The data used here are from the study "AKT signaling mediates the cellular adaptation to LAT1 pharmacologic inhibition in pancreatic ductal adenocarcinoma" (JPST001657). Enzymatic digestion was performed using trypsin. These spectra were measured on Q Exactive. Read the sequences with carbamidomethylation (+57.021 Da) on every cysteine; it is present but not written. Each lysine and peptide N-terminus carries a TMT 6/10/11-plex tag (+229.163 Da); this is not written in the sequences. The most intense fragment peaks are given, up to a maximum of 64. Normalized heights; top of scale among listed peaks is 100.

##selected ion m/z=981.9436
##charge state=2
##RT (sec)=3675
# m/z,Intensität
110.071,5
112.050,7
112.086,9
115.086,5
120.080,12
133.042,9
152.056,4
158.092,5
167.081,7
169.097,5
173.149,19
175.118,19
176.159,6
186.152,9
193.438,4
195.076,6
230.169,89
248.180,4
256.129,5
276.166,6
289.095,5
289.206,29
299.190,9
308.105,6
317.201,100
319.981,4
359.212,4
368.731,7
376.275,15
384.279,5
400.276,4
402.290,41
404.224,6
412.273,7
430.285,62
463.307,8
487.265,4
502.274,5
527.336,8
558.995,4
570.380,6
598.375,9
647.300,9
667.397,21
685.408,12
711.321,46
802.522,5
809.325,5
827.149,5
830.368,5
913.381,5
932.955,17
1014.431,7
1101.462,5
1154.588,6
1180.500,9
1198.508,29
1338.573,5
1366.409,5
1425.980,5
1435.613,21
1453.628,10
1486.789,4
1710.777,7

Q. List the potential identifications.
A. SLPAS[Phospho]PSTSDFCQTR, high, 95%

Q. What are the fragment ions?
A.
* 112.086 = imm(R-NH3)
* 120.080 = imm(F)
* 133.042 = imm(C(cam))
* 158.092 = y(1)-NH3
* 169.097 = PA internal
* 175.118 = y(1)
* 230.169 = cleaved tag
* 276.166 = y(2)
* 289.095 = CQ internal
* 289.206 = a(1)
* 308.105 = FC internal
* 317.201 = b(1)
* 402.290 = a(2)
* 404.224 = y(3)
* 412.273 = b(2)-H2O
* 430.285 = b(2)
* 527.336 = b(3)
* 570.380 = a(4)
* 598.375 = b(4)
* 667.397 = b(5)-H3PO4
* 711.321 = y(5)
* 809.325 = y(6)-NH3
* 913.381 = y(7)
* 932.955 = p-H3PO4++
* 1014.431 = y(8)
* 1101.462 = y(9)
* 1154.588 = b(10)-H3PO4
* 1180.500 = y(10)-H2O
* 1198.508 = y(10)
* 1338.573 = y(12)-H3PO4
* 1435.613 = y(13)-H3PO4